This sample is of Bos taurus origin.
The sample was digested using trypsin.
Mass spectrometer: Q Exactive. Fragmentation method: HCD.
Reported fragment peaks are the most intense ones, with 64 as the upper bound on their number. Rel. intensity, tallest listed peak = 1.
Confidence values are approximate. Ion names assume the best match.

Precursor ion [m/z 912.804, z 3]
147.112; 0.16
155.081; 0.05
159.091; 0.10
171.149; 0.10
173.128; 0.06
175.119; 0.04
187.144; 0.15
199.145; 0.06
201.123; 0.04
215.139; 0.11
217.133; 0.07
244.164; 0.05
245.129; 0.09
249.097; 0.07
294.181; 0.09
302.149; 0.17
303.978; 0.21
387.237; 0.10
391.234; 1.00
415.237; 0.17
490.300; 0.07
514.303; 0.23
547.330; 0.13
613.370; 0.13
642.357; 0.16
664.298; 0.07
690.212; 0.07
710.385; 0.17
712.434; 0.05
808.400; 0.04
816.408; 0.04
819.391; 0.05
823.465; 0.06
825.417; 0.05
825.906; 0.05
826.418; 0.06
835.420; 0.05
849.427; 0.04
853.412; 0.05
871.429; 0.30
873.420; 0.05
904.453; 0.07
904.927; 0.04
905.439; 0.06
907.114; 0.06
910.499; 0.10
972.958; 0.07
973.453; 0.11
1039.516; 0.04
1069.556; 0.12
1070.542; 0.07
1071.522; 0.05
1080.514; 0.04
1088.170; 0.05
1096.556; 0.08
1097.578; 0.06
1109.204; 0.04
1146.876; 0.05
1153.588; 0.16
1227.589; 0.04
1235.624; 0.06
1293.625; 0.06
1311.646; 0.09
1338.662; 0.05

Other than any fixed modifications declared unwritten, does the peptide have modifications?
None.

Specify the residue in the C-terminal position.
Lysine [K].

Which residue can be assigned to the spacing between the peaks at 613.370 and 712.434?
The gap comes to 99.064. The residue that fits is valine (V), residue mass 99.068.

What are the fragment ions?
{"147.112": "y1", "294.181": "y2", "391.234": "y3", "490.300": "y4", "547.330": "y5", "710.385": "y6", "823.465": "y7", "910.499": "y8", "1096.556": "y10", "1153.588": "y11", "1311.646": "y13", "199.145": "b2", "613.370": "b6", "712.434": "b7", "1069.556": "b11", "1293.625": "y13-H2O", "825.417": "y17-H2O^2", "825.906": "y17-NH3^2", "171.149": "a2", "907.114": "precursor-NH3^3", "155.081": "int. PG", "173.128": "int. SI-CO", "201.123": "int. SI", "217.133": "int. PF-CO", "245.129": "int. PF", "302.149": "int. PGF", "514.303": "int. PGFIV", "642.357": "int. PGFIVQ"}

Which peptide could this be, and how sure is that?
VVPGFIVQGGDPTGTGTGGESIYGVPFK [almost certain, 99%]

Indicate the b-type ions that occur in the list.
b2, b6, b7 and b11.